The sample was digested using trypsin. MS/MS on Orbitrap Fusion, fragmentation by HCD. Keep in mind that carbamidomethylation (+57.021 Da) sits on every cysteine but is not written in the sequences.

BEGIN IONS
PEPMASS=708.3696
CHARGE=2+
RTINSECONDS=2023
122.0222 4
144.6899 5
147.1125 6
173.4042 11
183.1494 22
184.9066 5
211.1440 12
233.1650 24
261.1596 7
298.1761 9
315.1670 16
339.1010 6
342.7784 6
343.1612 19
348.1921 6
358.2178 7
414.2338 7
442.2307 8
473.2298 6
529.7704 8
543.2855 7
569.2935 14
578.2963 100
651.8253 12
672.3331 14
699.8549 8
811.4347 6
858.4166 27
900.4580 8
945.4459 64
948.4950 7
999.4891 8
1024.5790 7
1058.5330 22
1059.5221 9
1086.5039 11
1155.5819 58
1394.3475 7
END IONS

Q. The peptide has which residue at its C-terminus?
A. That is lysine (K).

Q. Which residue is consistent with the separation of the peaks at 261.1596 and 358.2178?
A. The interval measures 97.0582 and matches proline (P), residue mass 97.0528.

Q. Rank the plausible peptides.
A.
1. IFPLSWESHTAK, 99%

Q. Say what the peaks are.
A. y10^2 (578.2963), y8 (945.4459), y10 (1155.5819), y7 (858.4166), a2 (233.1650), int PL-CO (183.1494), y9 (1058.5330), y6 (672.3331), y10-H2O^2 (569.2935), y11^2 (651.8253), int PL (211.1440), int PLS (298.1761), prec-NH3^2 (699.8549), y9^2 (529.7704), b3 (358.2178), y5 (543.2855), b2 (261.1596), y8^2 (473.2298), y1 (147.1125)

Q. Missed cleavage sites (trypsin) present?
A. Missed sites: 0.

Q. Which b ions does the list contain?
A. b2 and b3.

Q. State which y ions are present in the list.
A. y1, y5, y6, y7, y8, y9, y10 and y11.

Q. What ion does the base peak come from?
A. m/z 578.2963: y10^2, the last 10 residues (PLSWESHTAK), charge 2+.